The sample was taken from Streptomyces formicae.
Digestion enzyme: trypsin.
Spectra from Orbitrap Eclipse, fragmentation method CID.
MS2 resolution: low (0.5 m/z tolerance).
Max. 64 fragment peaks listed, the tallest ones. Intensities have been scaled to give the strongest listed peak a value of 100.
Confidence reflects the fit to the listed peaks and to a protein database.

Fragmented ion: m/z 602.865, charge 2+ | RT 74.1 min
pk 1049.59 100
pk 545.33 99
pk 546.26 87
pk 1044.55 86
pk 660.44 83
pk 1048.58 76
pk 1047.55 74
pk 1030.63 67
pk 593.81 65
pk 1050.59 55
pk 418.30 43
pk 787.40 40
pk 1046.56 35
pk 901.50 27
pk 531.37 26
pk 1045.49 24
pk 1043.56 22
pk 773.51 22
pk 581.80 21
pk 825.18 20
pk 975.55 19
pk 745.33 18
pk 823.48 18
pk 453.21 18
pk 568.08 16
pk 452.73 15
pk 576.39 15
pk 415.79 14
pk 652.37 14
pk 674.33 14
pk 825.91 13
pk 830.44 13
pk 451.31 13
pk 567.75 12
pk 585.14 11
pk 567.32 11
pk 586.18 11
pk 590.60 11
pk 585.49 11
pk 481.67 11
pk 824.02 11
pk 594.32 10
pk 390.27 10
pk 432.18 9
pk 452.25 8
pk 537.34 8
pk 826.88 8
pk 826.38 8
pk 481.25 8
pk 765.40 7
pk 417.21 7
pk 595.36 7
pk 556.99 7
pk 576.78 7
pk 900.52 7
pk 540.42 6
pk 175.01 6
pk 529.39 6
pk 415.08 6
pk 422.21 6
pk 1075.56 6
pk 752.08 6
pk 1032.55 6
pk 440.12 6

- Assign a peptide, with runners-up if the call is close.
  (+304.21)-LLELGAER, 99%

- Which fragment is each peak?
  175.01 = y1 | 390.27 = a1 | 418.30 = b1 | 432.18 = y4 | 531.37 = b2 | 545.33 = y5 | 593.81 = precursor-H2O²⁺ | 660.44 = b3 | 674.33 = y6 | 773.51 = b4 | 787.40 = y7 | 830.44 = b5 | 901.50 = b6 | 1030.63 = b7

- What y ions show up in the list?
  y1, y4, y5, y6 and y7.

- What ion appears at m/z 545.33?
  You are looking at y5 at m/z 545.33, which corresponds to the last 5 residues (LGAER), charge 1+.